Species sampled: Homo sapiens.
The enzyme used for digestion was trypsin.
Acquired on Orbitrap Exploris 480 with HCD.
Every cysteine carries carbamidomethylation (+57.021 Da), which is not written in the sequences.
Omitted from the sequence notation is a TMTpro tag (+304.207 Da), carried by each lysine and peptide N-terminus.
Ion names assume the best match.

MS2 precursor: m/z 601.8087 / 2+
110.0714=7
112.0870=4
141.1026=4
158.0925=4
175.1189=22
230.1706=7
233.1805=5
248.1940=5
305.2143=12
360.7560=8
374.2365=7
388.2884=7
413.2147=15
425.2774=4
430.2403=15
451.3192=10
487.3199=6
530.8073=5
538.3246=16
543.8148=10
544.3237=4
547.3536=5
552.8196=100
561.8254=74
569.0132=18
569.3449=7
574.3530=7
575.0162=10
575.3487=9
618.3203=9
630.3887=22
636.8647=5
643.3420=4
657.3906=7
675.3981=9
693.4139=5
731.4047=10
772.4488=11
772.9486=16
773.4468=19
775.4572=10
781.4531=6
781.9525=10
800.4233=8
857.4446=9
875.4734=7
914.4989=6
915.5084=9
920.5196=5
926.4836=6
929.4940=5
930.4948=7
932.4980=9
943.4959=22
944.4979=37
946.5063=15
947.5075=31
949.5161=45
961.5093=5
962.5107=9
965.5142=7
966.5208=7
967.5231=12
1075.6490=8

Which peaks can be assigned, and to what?
112.09 = imm. R-NH3, 158.09 = y1-NH3, 175.12 = y1, 305.21 = whole tag, 413.21 = y4-NH3, 430.24 = y4, 487.32 = b2-H3PO4, 552.82 = parent-H3PO4++, 574.35 = b3-H3PO4, 618.32 = y6, 675.40 = b4-H3PO4, 731.40 = y7, 772.45 = b5-H3PO4

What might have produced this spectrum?
S[+79.9663]ISTPSAR - secure, 99%